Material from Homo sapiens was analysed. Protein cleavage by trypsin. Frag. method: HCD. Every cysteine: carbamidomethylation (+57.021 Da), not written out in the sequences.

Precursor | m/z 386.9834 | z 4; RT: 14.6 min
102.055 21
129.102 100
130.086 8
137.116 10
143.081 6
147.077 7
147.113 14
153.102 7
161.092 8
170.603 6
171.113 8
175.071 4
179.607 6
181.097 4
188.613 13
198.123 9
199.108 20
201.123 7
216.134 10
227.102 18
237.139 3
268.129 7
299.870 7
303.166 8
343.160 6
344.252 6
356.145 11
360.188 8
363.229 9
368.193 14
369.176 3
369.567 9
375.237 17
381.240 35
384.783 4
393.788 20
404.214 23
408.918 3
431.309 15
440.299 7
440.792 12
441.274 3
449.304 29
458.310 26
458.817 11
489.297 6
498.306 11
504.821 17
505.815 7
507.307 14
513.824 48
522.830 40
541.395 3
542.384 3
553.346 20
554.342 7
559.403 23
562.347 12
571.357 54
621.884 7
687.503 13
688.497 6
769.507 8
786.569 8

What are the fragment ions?
102.055 is imm. E | 129.102 is y1-H2O | 130.086 is y1-NH3 | 143.081 is b3-H2O++ | 147.077 is internal-SS-CO | 147.113 is y1 | 175.071 is internal-SS | 198.123 is b2-H2O | 199.108 is b2-NH3 | 216.134 is b2 | 227.102 is internal-PE | 303.166 is b3 | 344.252 is y5++ | 356.145 is internal-PEE | 381.240 is y9+++ | 393.788 is y6++ | 404.214 is b4 | 431.309 is y3 | 449.304 is y7-H2O++ | 458.310 is y7++ | 513.824 is y8-H2O++ | 522.830 is y8++ | 541.395 is y4-H2O | 559.403 is y4 | 562.347 is y9-H2O++ | 571.357 is y9++ | 621.884 is y10++ | 687.503 is y5 | 786.569 is y6

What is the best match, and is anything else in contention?
KSSTPEEVKKRKK - 99%

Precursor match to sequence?
The calculated m/z comes out at 386.9834, for an error of -0.1 ppm.

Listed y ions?
y1, y3, y4, y5, y6, y7, y8, y9 and y10.

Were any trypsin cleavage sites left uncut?
5 altogether: after K1, K9, K10, R11 and K12.